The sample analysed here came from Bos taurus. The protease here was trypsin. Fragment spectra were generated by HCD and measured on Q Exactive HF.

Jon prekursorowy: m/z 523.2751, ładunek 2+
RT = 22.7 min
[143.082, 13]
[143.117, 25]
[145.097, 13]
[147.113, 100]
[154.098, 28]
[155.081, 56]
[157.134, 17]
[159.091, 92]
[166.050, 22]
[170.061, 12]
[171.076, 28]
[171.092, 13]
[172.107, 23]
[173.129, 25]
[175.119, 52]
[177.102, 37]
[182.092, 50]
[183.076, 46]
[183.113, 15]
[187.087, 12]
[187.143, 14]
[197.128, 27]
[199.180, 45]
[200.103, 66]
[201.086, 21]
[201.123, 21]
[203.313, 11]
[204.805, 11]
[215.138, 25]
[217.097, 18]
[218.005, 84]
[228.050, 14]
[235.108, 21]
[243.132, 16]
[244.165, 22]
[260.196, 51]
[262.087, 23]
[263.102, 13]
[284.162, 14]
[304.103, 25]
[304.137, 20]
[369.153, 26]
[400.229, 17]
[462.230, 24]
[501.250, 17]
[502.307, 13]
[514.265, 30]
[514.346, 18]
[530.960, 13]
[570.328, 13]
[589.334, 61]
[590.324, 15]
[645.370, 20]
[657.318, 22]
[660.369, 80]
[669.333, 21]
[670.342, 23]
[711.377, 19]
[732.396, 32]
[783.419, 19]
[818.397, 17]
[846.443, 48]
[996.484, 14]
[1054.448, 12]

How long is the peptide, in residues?
Length: 9 residues.

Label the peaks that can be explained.
147.113 = y1 | 159.091 = Imm-W | 172.107 = a2 | 182.092 = b2-H2O | 183.076 = b2-NH3 | 200.103 = b2 | 260.196 = y2 | 369.153 = b3-NH3 | 502.307 = y4 | 514.265 = p-H2O^2+ | 589.334 = y5 | 660.369 = y6 | 846.443 = y7

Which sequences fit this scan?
{"QAWASNQLK": "99%"}

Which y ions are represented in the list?
y1, y2, y4, y5, y6 and y7.